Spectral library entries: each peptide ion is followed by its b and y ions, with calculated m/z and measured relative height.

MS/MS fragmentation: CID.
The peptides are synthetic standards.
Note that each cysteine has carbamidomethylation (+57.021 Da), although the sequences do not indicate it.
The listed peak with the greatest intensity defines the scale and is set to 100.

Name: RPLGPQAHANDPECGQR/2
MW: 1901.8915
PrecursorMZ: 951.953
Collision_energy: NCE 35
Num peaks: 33
303.178 1 y2
360.199 1 y3
367.245 1 b3
424.267 1 b4
429.241 1 b8++
488.201 1 y8++
520.230 7 y4
521.319 2 b5
649.272 1 y5
649.378 1 b6
692.342 1 b13++
720.415 1 b7
746.325 100 y6
772.357 1 b14++
800.868 1 b15++
857.474 1 b8
861.352 1 y7
873.902 1 y16++
928.511 1 b9
975.395 1 y8
1042.554 1 b10
1046.432 1 y9
1157.581 83 b11
1183.491 1 y10
1254.528 1 y11
1254.634 1 b12
1383.676 2 b13
1536.661 1 y14
1543.707 1 b14
1600.729 1 b15
1649.745 2 y15
1728.787 1 b16
1746.798 1 y16

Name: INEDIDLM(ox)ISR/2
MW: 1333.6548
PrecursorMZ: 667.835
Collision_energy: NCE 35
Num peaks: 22
228.134 13 b2
262.151 15 y2
318.181 1 y5++
357.177 15 b3
375.235 19 y3
432.236 4 y7++
472.204 26 b4
522.270 41 y4
554.271 18 y9++
585.288 36 b5
611.293 28 y10++
635.354 51 y5
700.315 14 b6
750.381 100 y6
813.399 15 b7
863.466 37 y7
960.434 13 b8
978.492 44 y8
1073.518 17 b9
1107.535 66 y9
1160.550 12 b10
1221.578 6 y10

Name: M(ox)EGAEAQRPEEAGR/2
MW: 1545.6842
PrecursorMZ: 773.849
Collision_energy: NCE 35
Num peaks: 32
232.140 1 y2
277.085 1 b2
303.178 16 y3
334.107 1 b3
405.144 1 b4
407.712 1 y7++
432.220 16 y4
445.195 1 b8++
507.260 28 y9++
534.186 1 b5
558.243 1 b10++
561.263 1 y5
571.781 1 y10++
605.224 1 b6
607.300 2 y11++
635.810 100 y12++
658.283 28 b12++
658.315 28 y6
700.332 4 y13++
733.282 23 b7
814.417 1 y7
889.383 9 b8
942.475 1 y8
986.436 1 b9
1013.512 5 y9
1115.479 13 b10
1142.555 1 y10
1213.592 1 y11
1244.521 15 b11
1270.613 1 y12
1315.558 1 b12
1372.580 3 b13

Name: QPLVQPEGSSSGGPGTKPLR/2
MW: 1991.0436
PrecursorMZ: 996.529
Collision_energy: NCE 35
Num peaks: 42
339.203 2 b3
385.256 20 y3
438.271 8 b4
485.277 2 y10++
513.351 7 y4
566.330 12 b5
572.309 6 y12++
600.820 9 y13++
614.398 7 y5
663.382 2 b6
665.341 1 y14++
671.420 2 y6
713.868 23 y15++
768.473 21 y7
792.425 12 b7
804.405 7 b17++
825.494 13 y8
827.431 13 y17++
849.446 11 b8
882.516 24 y9
883.973 34 y18++
909.473 8 b19++
932.500 40 y19++
936.479 7 b9
969.548 27 y10
1023.511 1 b10
1056.580 13 y11
1110.543 1 b11
1143.612 5 y12
1167.564 1 b12
1200.633 33 y13
1224.585 2 b13
1329.676 5 y14
1378.660 4 b15
1426.729 100 y15
1479.707 3 b16
1554.787 19 y16
1607.802 5 b17
1653.855 3 y17
1704.855 1 b18
1817.939 4 b19
1863.992 2 y19

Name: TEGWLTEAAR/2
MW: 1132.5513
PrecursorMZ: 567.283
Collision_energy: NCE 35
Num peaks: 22
175.119 3 y1
231.098 26 b2
246.156 5 y2
274.145 1 y5++
288.119 8 b3
317.193 9 y3
330.687 1 y6++
423.727 1 y7++
446.236 38 y4
452.238 3 y8++
474.198 31 b4
516.759 3 y9++
547.283 62 y5
587.282 18 b5
660.367 73 y6
688.330 6 b6
817.373 5 b7
846.447 12 y7
888.410 2 b8
903.468 100 y8
959.447 4 b9
1032.511 1 y9

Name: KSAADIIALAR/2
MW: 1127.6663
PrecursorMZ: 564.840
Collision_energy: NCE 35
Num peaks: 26
175.119 3 y1
216.134 2 b2
246.156 3 y2
272.184 1 y5++
287.171 2 b3
328.726 1 y6++
358.208 4 b4
359.240 6 y3
385.724 1 b8++
386.240 1 y7++
430.277 19 y4
442.266 1 b9++
457.277 1 y9++
473.235 15 b5
477.785 1 b10++
543.361 30 y5
586.320 7 b6
656.445 37 y6
699.404 7 b7
770.441 4 b8
771.472 34 y7
842.509 21 y8
883.525 4 b9
913.547 42 y9
954.562 4 b10
1000.579 100 y10

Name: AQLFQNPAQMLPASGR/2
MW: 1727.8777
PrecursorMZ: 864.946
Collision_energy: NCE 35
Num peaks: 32
313.187 3 b3
319.172 3 y3
390.210 3 y4
430.226 1 y8++
460.255 4 b4
487.262 100 y5
514.271 1 y10++
571.293 3 y11++
588.314 6 b5
600.346 28 y6
635.322 2 y12++
702.357 11 b6
708.856 4 y13++
731.387 15 y7
765.398 19 y14++
799.410 2 b7
829.428 5 y15++
859.445 2 y8
870.447 2 b8
930.483 3 y9
998.505 7 b9
1027.535 39 y10
1129.546 17 b10
1141.578 22 y11
1242.630 64 b11
1269.637 11 y12
1339.683 2 b12
1410.720 5 b13
1416.705 5 y13
1497.752 4 b14
1529.789 2 y14
1554.773 2 b15

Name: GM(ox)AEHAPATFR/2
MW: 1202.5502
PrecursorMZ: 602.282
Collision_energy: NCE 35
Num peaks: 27
175.119 2 y1
205.064 5 b2
276.101 6 b3
296.166 1 y5++
307.124 1 b6++
322.187 4 y2
331.685 1 y6++
391.169 1 b8++
400.214 25 y7++
405.144 6 b4
423.235 4 y3
464.735 7 y8++
494.272 3 y4
500.254 36 y9++
515.227 2 b10++
542.203 22 b5
573.772 2 y10++
591.325 100 y5
613.240 26 b6
662.362 62 y6
710.293 1 b7
781.330 3 b8
799.421 55 y7
882.377 3 b9
928.464 11 y8
999.501 10 y9
1029.446 5 b10